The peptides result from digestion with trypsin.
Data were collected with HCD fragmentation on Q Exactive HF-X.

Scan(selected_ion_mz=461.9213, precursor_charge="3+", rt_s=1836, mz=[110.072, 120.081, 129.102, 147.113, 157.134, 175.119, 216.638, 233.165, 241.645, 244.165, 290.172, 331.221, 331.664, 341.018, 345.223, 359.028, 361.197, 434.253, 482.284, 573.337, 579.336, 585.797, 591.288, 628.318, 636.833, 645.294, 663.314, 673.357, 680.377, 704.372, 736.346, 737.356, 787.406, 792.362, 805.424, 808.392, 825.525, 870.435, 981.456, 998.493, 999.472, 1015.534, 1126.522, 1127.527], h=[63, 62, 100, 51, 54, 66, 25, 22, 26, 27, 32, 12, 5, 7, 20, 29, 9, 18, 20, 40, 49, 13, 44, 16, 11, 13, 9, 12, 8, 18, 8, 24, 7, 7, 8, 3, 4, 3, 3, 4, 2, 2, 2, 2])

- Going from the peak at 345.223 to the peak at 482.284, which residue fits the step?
  A gap of 137.061 fits histidine (H), residue mass 137.059.

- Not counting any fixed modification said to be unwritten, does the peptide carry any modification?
  None to report.

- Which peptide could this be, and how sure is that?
  1. ARFSEITPHAVR, probability 99%

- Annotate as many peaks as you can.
  110.072 -> imm(H); 120.081 -> imm(F); 175.119 -> y1+; 241.645 -> y4++; 290.172 -> y5++; 345.223 -> y3+; 482.284 -> y4+; 579.336 -> y5+; 591.288 -> b5+; 704.372 -> b6+; 787.406 -> b7-H2O+; 805.424 -> b7+

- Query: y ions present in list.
  y1, y3, y4 and y5.

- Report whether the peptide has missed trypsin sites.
  The missed-cleavage count is 1, with no cut after R2.

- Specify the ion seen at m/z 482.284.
  m/z 482.284 is identified as y4+, representing the last 4 residues (HAVR), charge 1+.